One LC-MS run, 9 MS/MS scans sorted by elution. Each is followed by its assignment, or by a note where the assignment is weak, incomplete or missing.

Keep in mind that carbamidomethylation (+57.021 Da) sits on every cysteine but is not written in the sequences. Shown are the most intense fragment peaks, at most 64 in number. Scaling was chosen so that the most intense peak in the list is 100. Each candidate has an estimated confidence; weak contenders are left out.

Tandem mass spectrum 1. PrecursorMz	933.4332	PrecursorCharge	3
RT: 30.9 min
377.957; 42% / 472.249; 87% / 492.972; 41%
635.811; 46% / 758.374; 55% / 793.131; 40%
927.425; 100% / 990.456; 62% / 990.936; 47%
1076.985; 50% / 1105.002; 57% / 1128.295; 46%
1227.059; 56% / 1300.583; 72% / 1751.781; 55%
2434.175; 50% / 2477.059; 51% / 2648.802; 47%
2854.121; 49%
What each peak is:
| m/z | ion |
|---|---|
| 472.25 | y_4 |
| 758.37 | y_7 +QAS |
| 635.81 | y_11^2 |
| 990.46 | y_17^2 |
| 1105.00 | y_19^2 +TQ |
| 2477.06 | b_23-H2O |
| 927.43 | prec-H2O^3 |
Best match: QAFGGETQTQQQSHQQQQQASPAER (confidence 0.60); else anything else (confidence 0.40)

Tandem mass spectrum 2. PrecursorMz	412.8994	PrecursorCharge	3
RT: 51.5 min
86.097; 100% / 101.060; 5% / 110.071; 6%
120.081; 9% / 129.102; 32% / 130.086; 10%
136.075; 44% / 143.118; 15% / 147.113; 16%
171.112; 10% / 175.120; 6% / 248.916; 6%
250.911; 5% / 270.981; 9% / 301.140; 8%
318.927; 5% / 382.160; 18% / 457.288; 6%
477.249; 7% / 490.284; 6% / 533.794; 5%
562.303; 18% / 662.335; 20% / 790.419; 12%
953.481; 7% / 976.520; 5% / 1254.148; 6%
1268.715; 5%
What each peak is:
| m/z | ion |
|---|---|
| 147.11 | y_1 +K |
| 490.28 | y_4 +TLE |
| 662.34 | y_6 +GD |
| 790.42 | y_7 +K |
| 953.48 | y_8 +Y |
| 477.25 | y_8^2 |
| 533.79 | y_9^2 +L |
| 562.30 | y_10^2 +G |
| 171.11 | b_2 +LG |
| 129.10 | y_1-H2O |
| 130.09 | y_1-NH3 |
| 143.12 | a_2 |
| 86.10 | Imm-L/I |
| 136.08 | Imm-Y |
Best match: LGLYKGDTLEK (confidence 0.99)
Calculated mass: 1235.6762 Da
Bond coverage: 7 of 10
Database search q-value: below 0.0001
Protein's organism: Bacillus atrophaeus

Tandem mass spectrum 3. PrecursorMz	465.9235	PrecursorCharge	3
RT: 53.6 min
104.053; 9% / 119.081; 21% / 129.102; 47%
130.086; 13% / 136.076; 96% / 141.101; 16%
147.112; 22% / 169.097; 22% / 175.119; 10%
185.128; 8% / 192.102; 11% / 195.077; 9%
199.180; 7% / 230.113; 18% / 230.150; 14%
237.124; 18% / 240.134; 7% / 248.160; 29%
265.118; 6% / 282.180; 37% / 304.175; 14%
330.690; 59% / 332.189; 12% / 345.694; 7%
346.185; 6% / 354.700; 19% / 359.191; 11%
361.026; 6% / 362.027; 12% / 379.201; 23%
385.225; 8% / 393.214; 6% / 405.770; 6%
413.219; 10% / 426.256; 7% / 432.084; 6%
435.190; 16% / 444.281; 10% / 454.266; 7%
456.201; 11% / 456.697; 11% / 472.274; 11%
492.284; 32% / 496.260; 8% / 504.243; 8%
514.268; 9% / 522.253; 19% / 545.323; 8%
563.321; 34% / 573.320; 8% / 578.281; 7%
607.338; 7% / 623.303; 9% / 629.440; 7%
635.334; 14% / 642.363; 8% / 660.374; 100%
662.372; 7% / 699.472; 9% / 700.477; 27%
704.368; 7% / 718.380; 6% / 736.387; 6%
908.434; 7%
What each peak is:
| m/z | ion |
|---|---|
| 147.11 | y_1 +K |
| 248.16 | y_2 +T |
| 379.20 | y_3 +M |
| 492.28 | y_4 +L |
| 563.32 | y_5 +A |
| 660.37 | y_6 +P |
| 330.69 | y_6^2 |
| 265.12 | b_2 +YT |
| 393.21 | b_3 +K |
| 522.25 | b_4 +E |
| 635.33 | b_5 +I |
| 736.39 | b_6 +T |
| 129.10 | y_1-H2O |
| 130.09 | y_1-NH3 |
| 230.15 | y_2-H2O |
| 642.36 | y_6-H2O |
| 504.24 | b_4-H2O |
| 718.38 | b_6-H2O |
| 237.12 | a_2 |
| 141.10 | internal PA-CO |
| 169.10 | internal PA |
| 185.13 | internal AL |
| 282.18 | internal PAL |
| 359.19 | internal TKE |
| 413.22 | internal PALM |
| 472.27 | internal TKEI |
| 514.27 | internal PALMT |
| 104.05 | Imm-M |
| 136.08 | Imm-Y |
Best match: YTKEITPALMTK (confidence 0.99)
Calculated mass: 1394.7479 Da
Bond coverage: 10 of 11
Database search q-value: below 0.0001
Protein's organism: Bacillus atrophaeus

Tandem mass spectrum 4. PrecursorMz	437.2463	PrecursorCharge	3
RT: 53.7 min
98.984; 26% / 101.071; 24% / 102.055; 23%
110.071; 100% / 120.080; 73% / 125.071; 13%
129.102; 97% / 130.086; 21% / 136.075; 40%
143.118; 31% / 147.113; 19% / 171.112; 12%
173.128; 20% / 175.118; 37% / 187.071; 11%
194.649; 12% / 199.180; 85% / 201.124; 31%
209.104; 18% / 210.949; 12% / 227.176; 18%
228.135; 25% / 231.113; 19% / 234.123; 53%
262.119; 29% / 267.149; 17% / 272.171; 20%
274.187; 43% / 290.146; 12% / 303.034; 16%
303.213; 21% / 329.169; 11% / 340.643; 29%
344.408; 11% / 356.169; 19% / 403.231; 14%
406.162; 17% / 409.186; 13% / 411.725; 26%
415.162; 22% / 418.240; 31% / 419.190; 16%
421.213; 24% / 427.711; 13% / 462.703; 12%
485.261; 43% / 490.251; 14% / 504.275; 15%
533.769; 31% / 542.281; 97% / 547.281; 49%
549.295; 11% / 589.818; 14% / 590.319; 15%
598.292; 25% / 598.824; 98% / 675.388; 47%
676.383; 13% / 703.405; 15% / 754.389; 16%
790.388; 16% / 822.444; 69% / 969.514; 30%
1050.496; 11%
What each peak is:
| m/z | ion |
|---|---|
| 147.11 | y_1 +K |
| 303.21 | y_2 +R |
| 418.24 | y_3 +D |
| 547.28 | y_4 +E |
| 822.44 | y_6 +FK |
| 411.73 | y_6^2 |
| 969.51 | y_7 +F |
| 485.26 | y_7^2 |
| 542.28 | y_8^2 +N |
| 598.82 | y_9^2 +I |
| 227.18 | b_2 +II |
| 129.10 | y_1-H2O |
| 130.09 | y_1-NH3 |
| 533.77 | y_8-NH3^2 |
| 589.82 | y_9-H2O^2 |
| 199.18 | a_2 |
| 228.14 | internal IN |
| 234.12 | internal NF-CO |
| 262.12 | internal NF |
| 409.19 | internal NFF |
| 102.06 | Imm-E |
| 120.08 | Imm-F |
| 590.32 | y_9-H2O^2 isotope |
Best match: IINFFKEDRK (confidence 0.99)
Calculated mass: 1308.7190 Da
Bond coverage: 8 of 9
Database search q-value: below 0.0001
Protein's organism: Bacillus atrophaeus

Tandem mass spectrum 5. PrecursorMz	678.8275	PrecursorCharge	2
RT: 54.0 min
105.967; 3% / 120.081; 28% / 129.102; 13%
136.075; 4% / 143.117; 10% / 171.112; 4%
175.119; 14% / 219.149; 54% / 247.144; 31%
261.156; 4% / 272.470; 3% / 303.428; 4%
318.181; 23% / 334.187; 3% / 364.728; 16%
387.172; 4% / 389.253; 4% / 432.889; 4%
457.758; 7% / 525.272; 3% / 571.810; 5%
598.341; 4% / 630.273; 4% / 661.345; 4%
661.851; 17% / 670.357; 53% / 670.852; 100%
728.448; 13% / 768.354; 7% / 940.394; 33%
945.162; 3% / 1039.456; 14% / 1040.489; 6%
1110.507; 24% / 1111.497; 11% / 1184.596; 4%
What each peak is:
| m/z | ion |
|---|---|
| 261.16 | y_2 +NK |
| 525.27 | y_4 +TY |
| 768.35 | y_6 +QD |
| 940.39 | y_8 +GD |
| 1110.51 | y_10 +AV |
| 247.14 | b_2 +FV |
| 318.18 | b_3 +A |
| 129.10 | y_1-H2O |
| 219.15 | a_2 |
| 143.12 | internal VA-CO |
| 171.11 | internal VA |
| 120.08 | Imm-F |
| 136.08 | Imm-Y |
Best match: FVAVGDQDTYNK (confidence 0.99)
Calculated mass: 1355.6357 Da
Bond coverage: 6 of 11
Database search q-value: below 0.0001
Protein's organism: Bacillus atrophaeus

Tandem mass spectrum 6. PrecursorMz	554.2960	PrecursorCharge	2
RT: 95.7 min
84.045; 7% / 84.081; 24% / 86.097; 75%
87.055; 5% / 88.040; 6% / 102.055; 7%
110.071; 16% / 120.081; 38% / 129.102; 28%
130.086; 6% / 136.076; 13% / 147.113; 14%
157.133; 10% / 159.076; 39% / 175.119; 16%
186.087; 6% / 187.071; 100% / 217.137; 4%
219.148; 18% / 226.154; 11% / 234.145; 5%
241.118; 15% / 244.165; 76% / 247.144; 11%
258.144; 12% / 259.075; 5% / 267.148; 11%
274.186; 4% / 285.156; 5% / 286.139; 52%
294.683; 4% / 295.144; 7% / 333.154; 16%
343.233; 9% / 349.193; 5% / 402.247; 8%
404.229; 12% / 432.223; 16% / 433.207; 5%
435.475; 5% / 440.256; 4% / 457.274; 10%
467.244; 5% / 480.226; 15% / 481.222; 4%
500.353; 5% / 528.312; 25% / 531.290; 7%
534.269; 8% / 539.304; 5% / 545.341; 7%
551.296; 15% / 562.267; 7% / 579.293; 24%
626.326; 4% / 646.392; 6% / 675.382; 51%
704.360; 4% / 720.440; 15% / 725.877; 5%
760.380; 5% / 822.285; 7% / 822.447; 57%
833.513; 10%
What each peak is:
| m/z | ion |
|---|---|
| 147.11 | y_1 +K |
| 244.17 | y_2 +P |
| 343.23 | y_3 +V |
| 457.27 | y_4 +N |
| 528.31 | y_5 +A |
| 675.38 | y_6 +F |
| 822.45 | y_7 +F |
| 187.07 | b_2 +DA |
| 286.14 | b_3 +V |
| 433.21 | b_4 +F |
| 129.10 | y_1-H2O |
| 130.09 | y_1-NH3 |
| 226.15 | y_2-H2O |
| 562.27 | b_5-H2O |
| 88.04 | a_1 |
| 159.08 | a_2 |
| 258.14 | a_3 |
| 186.09 | internal AN |
| 219.15 | internal VF-CO |
| 247.14 | internal VF |
| 267.15 | internal FF-CO |
| 285.16 | internal ANV |
| 295.14 | internal FF |
| 333.15 | internal FAN |
| 432.22 | internal FANV |
| 480.23 | internal FFAN |
| 84.08 | Imm-K-NH3 |
| 87.06 | Imm-N |
| 120.08 | Imm-F |
Best match: DAVFFANVPK (confidence 0.99)
Calculated mass: 1106.5760 Da
Bond coverage: 8 of 9
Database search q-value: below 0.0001
Protein's organism: Bacillus atrophaeus

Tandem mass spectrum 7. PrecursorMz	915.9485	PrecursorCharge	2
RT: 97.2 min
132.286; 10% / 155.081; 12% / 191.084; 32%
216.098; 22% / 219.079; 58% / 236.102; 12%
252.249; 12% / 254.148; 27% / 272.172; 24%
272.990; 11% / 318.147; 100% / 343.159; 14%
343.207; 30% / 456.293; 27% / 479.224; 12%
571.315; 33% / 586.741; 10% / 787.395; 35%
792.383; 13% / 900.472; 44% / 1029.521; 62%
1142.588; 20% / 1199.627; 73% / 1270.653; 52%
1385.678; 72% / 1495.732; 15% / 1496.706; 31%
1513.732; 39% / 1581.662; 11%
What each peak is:
| m/z | ion |
|---|---|
| 272.17 | y_2 +PR |
| 343.21 | y_3 +A |
| 456.29 | y_4 +I |
| 571.32 | y_5 +D |
| 787.40 | y_7 +TD |
| 900.47 | y_8 +I |
| 1029.52 | y_9 +E |
| 1142.59 | y_10 +L |
| 1199.63 | y_11 +G |
| 1270.65 | y_12 +A |
| 1385.68 | y_13 +D |
| 1513.73 | y_14 +Q |
| 219.08 | b_2 +M[Oxidation]A |
| 318.15 | b_3 +V |
| 1495.73 | y_14-H2O |
| 1496.71 | y_14-NH3 |
| 155.08 | b_2-CH4SO |
| 254.15 | b_3-CH4SO |
| 191.08 | a_2 |
| 343.16 | internal VQD |
Best match: M[Oxidation]AVQDAGLEITDDIAPR (confidence 0.99)
Calculated mass: 1829.8829 Da
Bond coverage: 13 of 16
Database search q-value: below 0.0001
Protein's organism: Bacillus atrophaeus

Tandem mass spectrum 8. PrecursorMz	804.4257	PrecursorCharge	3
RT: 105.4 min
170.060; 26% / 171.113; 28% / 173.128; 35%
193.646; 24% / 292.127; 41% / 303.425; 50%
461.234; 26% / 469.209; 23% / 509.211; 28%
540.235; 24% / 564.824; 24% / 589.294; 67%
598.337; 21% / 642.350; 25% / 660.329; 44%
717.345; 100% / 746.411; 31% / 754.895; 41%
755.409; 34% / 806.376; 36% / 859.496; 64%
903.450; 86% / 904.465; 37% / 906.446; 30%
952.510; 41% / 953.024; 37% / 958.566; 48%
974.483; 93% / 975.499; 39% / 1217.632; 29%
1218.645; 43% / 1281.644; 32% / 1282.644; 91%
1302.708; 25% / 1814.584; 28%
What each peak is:
| m/z | ion |
|---|---|
| 589.29 | y_6 |
| 660.33 | y_7 +A |
| 717.35 | y_8 +G |
| 903.45 | y_10 +VS |
| 974.48 | y_11 +A |
| 292.13 | b_3 +AYG |
| 746.41 | b_7 |
| 859.50 | b_8 +I |
| 958.57 | b_9 +V |
| 754.90 | b_14^2 |
| 564.82 | b_11-H2O^2 |
| 171.11 | internal GL |
Best match: AYGLNKVIVSTYQAVSGAGNEAAK (confidence 0.90)
Calculated mass: 2410.2492 Da
Bond coverage: 9 of 23
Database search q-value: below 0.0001
Protein's organism: Bacillus atrophaeus

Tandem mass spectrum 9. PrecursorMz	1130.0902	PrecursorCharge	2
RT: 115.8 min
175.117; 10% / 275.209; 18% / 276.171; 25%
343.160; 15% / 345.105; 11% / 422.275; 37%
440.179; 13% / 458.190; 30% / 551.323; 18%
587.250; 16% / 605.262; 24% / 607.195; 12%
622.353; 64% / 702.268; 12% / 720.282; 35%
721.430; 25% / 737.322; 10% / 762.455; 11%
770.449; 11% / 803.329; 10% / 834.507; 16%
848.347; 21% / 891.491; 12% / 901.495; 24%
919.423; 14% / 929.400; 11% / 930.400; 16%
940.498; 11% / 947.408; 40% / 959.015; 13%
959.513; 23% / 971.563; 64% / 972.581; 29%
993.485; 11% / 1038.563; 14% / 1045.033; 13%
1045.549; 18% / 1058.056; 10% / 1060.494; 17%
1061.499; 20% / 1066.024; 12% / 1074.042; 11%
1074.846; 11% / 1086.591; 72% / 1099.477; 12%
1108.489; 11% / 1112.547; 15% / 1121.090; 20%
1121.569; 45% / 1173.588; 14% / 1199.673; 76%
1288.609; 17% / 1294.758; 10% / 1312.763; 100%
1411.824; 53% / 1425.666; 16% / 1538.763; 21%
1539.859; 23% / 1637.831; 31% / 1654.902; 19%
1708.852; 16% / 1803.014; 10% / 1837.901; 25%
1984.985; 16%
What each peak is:
| m/z | ion |
|---|---|
| 275.21 | y_2 +KK |
| 422.28 | y_3 +F |
| 551.32 | y_4 +E |
| 622.35 | y_5 +A |
| 721.43 | y_6 +V |
| 834.51 | y_7 +L |
| 971.56 | y_8 +H |
| 1086.59 | y_9 +D |
| 1199.67 | y_10 +I |
| 1312.76 | y_11 +I |
| 1411.82 | y_12 +V |
| 1539.86 | y_13 +Q |
| 770.45 | y_13^2 |
| 1654.90 | y_14 +D |
| 901.50 | y_15^2 +F |
| 959.02 | y_16^2 +D |
| 1045.03 | y_18^2 +GD |
| 343.16 | b_4 |
| 458.19 | b_5 +D |
| 605.26 | b_6 +F |
| 720.28 | b_7 +D |
| 848.35 | b_8 +Q |
| 947.41 | b_9 +V |
| 1060.49 | b_10 +I |
| 1173.59 | b_11 +I |
| 1288.61 | b_12 +D |
| 1425.67 | b_13 +H |
| 1538.76 | b_14 +L |
| 1637.83 | b_15 +V |
| 1708.85 | b_16 +A |
| 1837.90 | b_17 +E |
| 1984.99 | b_18 +F |
| 1294.76 | y_11-H2O |
| 440.18 | b_5-H2O |
| 587.25 | b_6-H2O |
| 702.27 | b_7-H2O |
| 929.40 | b_9-H2O |
| 930.40 | b_9-NH3 |
| 1121.09 | prec-H2O^2 |
| 1121.57 | prec-NH3^2 |
| 276.17 | internal FK |
| 345.11 | internal GGDD |
| 959.51 | y_16^2 isotope |
| 1061.50 | b_10 isotope |
Best match: LGGDDFDQVIIDHLVAEFKK (confidence 0.98)
Calculated mass: 2258.1583 Da
Bond coverage: 16 of 19
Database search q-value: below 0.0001
Protein's organism: Bacillus atrophaeus

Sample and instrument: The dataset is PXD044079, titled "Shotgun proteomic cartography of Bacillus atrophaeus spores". The biological source of the sample is Bacillus atrophaeus ATCC 9372. The sample: strain: ATCC 9372; material: spores; extract: SDS-PAGE single band, trypsin digest. Cleaved with trypsin. Run on Q Exactive HF.